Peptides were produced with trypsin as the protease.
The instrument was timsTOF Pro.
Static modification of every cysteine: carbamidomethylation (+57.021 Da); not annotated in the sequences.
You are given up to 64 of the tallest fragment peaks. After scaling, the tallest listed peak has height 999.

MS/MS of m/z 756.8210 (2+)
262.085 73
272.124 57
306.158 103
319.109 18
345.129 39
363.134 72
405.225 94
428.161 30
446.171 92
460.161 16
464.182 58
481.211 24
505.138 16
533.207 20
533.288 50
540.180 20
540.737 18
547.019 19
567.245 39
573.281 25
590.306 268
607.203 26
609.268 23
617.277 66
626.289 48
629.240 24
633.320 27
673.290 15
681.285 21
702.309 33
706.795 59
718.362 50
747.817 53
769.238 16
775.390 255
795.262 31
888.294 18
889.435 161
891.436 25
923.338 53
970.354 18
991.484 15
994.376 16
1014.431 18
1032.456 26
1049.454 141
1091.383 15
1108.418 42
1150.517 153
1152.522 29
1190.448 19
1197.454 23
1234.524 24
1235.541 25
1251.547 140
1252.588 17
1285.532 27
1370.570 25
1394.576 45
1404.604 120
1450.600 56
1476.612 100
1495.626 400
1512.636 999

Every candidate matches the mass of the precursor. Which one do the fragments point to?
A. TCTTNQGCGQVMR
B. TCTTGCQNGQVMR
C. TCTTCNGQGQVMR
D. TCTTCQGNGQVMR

TCTTCNGQGQVMR, option C. Totals of matched b and y ions: 13 for A, 13 for B, 17 for C and 14 for D.

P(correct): 99%
Fragment ions: {"y2": 306.16, "y3": 405.23, "y4": 533.29, "y5": 590.31, "y6": 718.36, "y7": 775.39, "y8": 889.44, "y9": 1049.45, "y10": 1150.52, "y11": 1251.55, "y11^2+": 626.29, "b2": 262.09, "b3": 363.13, "b4": 464.18, "b7": 795.26, "b8": 923.34, "b10": 1108.42, "y5-NH3": 573.28, "y10-NH3^2+": 567.25, "y11-NH3": 1234.52, "y11-H2O^2+": 617.28, "y12-NH3": 1394.58, "b3-H2O": 345.13, "b4-H2O": 446.17, "b10-NH3": 1091.38, "b11-NH3": 1190.45, "p-H2O^2+": 747.82, "p": 1512.64, "CNGQ internal": 460.16}